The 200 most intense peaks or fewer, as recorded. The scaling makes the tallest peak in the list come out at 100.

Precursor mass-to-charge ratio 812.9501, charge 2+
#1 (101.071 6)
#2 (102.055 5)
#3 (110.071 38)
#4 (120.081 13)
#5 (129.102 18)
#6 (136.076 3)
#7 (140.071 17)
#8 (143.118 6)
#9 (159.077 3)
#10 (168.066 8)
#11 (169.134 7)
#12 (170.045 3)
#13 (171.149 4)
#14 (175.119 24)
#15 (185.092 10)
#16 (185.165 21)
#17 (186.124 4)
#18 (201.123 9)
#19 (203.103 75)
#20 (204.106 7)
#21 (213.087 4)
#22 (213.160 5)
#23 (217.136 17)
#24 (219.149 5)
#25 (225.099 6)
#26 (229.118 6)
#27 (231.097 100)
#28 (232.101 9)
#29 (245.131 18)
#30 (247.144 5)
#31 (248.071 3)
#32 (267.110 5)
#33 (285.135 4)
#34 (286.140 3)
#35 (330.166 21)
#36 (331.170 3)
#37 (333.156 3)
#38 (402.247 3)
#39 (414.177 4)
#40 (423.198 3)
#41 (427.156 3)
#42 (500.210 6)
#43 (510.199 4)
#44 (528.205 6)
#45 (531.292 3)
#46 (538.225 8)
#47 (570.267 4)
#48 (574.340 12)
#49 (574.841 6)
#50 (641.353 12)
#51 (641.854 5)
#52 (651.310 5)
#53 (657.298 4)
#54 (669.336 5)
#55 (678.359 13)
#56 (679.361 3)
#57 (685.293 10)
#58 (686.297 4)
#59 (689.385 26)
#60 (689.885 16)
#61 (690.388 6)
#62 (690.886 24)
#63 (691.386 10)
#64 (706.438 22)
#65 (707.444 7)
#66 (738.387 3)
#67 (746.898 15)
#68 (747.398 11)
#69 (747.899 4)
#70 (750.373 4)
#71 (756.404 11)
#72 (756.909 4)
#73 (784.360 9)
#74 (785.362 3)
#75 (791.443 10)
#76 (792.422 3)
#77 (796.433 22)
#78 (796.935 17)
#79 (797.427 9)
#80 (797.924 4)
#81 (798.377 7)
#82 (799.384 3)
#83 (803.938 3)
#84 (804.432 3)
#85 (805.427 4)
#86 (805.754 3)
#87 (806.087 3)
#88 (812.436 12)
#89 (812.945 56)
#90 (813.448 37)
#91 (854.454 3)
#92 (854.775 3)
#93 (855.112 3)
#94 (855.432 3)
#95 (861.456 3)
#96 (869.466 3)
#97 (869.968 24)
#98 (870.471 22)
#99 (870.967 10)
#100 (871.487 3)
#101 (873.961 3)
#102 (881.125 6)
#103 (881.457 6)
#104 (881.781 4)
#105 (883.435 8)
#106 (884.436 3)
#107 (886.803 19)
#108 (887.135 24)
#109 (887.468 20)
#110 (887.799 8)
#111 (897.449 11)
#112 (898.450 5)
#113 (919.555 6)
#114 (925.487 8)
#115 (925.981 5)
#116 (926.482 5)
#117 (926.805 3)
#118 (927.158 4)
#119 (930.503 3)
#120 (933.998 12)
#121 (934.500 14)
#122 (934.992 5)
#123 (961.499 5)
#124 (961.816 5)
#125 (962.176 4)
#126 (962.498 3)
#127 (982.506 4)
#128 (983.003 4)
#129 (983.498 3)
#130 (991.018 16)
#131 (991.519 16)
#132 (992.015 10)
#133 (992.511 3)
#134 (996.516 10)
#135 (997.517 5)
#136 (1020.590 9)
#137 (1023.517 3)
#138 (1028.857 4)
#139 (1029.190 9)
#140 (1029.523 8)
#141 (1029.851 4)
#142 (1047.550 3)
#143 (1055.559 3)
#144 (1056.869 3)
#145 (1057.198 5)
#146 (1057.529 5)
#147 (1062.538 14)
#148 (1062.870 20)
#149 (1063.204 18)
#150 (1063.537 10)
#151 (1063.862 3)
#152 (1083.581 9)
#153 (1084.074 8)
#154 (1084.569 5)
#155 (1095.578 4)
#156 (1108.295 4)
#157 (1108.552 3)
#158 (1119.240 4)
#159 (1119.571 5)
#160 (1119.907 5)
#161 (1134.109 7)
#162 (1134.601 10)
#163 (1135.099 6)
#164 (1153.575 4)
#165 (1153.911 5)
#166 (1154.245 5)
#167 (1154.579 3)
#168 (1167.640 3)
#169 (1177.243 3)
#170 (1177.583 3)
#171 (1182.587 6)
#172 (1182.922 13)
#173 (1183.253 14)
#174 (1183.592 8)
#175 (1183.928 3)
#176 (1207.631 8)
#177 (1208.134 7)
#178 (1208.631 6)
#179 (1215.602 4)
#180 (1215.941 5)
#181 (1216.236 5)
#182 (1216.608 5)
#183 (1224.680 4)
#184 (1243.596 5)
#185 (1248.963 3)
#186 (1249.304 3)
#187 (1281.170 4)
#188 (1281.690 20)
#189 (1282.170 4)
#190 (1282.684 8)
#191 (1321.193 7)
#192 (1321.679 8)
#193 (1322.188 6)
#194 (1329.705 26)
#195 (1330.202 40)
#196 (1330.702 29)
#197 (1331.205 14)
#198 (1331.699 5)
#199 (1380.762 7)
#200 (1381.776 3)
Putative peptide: LMVGGFTKIFELNR [0.99]
PTMs: none
Precursor error: +3.1 ppm
Bond coverage: 11 of 13
Species: Akkermansia muciniphila
Precursor neutral mass: 1623.886 Da
Residues the ladder does not order: T7-K8, L12-N13
Peak labels:
175.119	y1
402.247	y3
531.292	y4
678.359	y5
791.443	y6
1020.590	y8
1167.640	y9
1224.680	y10
1281.690	y11
641.353	y11²⁺
1380.762	y12
690.886	y12²⁺
756.404	y13²⁺
245.131	b2
1207.631	y10-NH3
930.503	b9-NH3
217.136	a2
803.938	prec-H2O²⁺
804.432	prec-NH3²⁺
812.945	prec²⁺
102.055	imm E
120.081	imm F
641.854	y11²⁺+i
679.361	y5+i
691.386	y12²⁺+i
756.909	y13²⁺+i
813.448	prec²⁺+i
1208.631	y10-NH3+i
1282.684	y11+i
1381.776	y12+i

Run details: Sampled organism(s): Akkermansia muciniphila ATCC BAA-835. Sample conditions: strain: MucT (ATCC BAA-835); material: cells; medium: basal medium; treatment: vehicle control; time: 12 h. Peptides were generated by digestion with trypsin. MS2 spectra: HCD, acquired on Orbitrap Exploris 480.